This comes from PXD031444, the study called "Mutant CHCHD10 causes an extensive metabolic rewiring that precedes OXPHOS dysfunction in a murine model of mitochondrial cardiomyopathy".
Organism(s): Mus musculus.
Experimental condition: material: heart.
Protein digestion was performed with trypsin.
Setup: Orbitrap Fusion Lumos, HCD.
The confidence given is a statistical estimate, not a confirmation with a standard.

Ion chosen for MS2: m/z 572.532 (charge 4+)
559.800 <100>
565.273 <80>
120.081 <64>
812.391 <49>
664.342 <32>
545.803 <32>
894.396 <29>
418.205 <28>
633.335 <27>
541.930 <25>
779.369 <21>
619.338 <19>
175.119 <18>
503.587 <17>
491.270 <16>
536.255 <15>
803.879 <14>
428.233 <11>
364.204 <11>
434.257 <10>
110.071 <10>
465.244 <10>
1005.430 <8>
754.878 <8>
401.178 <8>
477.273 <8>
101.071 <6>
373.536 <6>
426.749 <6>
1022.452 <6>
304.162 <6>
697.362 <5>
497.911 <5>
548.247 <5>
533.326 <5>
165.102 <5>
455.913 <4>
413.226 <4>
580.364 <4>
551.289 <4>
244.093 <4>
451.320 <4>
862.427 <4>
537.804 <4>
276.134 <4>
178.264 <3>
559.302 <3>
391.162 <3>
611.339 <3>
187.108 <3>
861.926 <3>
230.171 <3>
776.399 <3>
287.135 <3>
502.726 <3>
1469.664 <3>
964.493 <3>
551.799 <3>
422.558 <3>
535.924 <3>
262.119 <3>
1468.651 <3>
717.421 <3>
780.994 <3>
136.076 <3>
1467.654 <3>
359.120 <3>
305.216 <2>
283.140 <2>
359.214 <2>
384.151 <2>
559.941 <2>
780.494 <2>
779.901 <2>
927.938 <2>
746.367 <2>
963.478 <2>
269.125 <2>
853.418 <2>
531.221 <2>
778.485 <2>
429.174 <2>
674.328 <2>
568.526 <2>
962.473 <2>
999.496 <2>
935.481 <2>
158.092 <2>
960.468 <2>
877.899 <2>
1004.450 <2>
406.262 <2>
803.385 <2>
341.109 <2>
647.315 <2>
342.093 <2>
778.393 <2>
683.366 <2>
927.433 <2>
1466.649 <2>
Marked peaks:
101.07: imm Q
110.07: imm H
120.08: imm F
136.08: imm Y
158.09: y1-NH3
175.12: y1
244.09: int(QD)
262.12: int(FN)
276.13: int(FQ)
283.14: y4++
287.14: y2-NH3
304.16: y2
305.22: intact tag
359.12: int(QDD)
373.54: b6+++
391.16: int(FQD)
401.18: y3-NH3
406.26: a1
418.21: y3
422.56: b7+++
426.75: b4++
434.26: b1
465.24: b8+++
491.27: b5++
502.73: y8-H2O++
503.59: b9+++
533.33: b2
541.93: b10+++
548.25: y4-NH3
551.29: b6-NH3++
559.80: b6++
565.27: y4
633.34: b7++
647.32: y5-NH3
664.34: y5
697.36: b8++
746.37: b9-NH3++
754.88: b9++
779.37: y6
803.39: b10-H2O++
803.88: b10-NH3++
812.39: b10++
853.42: b11-NH3++
861.93: b11++
862.43: b11++ 13C
877.90: y13++
894.40: y7
927.43: y14++
927.94: y14++ 13C
1004.45: y8-H2O
1005.43: y8-NH3
1022.45: y8
Likeliest peptide: [TMTpro]-EVYREHFQDDVFNER (very high)
Molecular formula: C95[13C]7H148N26[15N]2O32
Explained intensity: 76%
Protein: Nicotinamide phosphoribosyltransferase (Nampt, Q99KQ4)
Taxon: Mus musculus